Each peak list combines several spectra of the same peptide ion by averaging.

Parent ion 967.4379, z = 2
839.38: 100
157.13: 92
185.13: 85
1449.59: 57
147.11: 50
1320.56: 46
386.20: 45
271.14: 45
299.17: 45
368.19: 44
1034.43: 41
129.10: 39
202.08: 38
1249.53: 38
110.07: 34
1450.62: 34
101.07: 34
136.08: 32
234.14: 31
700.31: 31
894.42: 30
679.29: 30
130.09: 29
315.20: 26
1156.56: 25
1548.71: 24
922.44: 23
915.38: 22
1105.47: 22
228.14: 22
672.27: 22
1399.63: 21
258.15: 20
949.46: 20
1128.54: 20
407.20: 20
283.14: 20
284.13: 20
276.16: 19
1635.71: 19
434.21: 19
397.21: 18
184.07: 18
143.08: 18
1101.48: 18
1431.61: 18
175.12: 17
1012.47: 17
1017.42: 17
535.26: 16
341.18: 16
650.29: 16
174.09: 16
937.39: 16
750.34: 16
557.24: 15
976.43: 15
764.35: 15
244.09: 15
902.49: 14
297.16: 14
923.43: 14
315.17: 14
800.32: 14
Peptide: ALNSVEASQPHQDQMEK with a sodium ion in place of a proton (+21.982 Da) (unlocalised) 99%
From protein: Protein phosphatase CheZ (cheZ, P0A9H9); Location: 69-85; Organism: Escherichia coli
Ion assignments: 101.07 = immonium Q, 110.07 = immonium H, 129.10 = y1-18, 130.09 = y1-17, 147.11 = y1, 157.13 = a2, 174.09 = int NS-28, 184.07 = int NS-18, 185.13 = b2, 202.08 = int NS, 228.14 = int LN, 258.15 = y2-18, 276.16 = y2, 297.16 = int LNS-18, 299.17 = b3, 315.17 = int LNS, 368.19 = b4-18, 386.20 = b4, 407.20 = y3, 535.26 = y4, 672.27 = y5, 700.31 = b13(2+), 764.35 = b14(2+), 800.32 = y6, 937.39 = y7, 1017.42 = y8-17, 1034.43 = y8, 1249.53 = y10, 1320.56 = y11, 1399.63 = b13, 1431.61 = y12-18, 1449.59 = y12, 1548.71 = y13, 1635.71 = y14

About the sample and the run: Organism: Escherichia coli. Fragmentation technique: HCD.